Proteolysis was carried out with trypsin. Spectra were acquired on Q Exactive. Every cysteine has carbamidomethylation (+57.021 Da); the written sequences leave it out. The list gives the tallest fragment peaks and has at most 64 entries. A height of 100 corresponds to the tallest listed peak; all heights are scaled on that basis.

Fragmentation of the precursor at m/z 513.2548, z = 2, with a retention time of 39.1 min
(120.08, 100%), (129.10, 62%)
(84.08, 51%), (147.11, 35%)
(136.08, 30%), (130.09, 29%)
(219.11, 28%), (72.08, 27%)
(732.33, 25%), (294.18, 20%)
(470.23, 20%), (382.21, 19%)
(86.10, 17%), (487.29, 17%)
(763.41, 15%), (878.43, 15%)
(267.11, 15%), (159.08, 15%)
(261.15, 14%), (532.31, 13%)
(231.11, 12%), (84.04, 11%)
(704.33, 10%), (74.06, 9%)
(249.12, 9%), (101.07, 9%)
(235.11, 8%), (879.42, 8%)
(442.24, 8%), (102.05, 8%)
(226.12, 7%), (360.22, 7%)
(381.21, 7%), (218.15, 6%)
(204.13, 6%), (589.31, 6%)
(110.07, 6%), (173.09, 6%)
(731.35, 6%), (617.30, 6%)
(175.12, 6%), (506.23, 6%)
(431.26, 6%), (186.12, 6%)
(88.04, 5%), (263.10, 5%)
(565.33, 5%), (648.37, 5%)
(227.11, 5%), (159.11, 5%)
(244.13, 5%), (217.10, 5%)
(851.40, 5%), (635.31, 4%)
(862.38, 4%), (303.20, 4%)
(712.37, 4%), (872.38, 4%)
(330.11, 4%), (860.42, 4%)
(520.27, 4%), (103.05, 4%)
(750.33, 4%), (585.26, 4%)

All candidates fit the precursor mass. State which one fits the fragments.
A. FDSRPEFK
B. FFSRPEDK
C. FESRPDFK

The answer is FDSRPEFK, option A. The matched b and y ions number 9 for A, 2 for B and 5 for C.

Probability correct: 0.95
Interpreted peaks: 84.04 [immonium E-H2O] | 84.08 [immonium K-NH3] | 88.04 [immonium D] | 102.05 [immonium E] | 120.08 [immonium F] | 129.10 [y1-H2O+] | 130.09 [y1-NH3+] | 147.11 [y1+] | 235.11 [a2+] | 263.10 [b2+] | 294.18 [y2+] | 382.21 [y6++] | 470.23 [int SRPE] | 506.23 [b4+] | 520.27 [y4+] | 704.33 [a6+] | 732.33 [b6+] | 763.41 [y6+] | 860.42 [y7-H2O+] | 878.43 [y7+]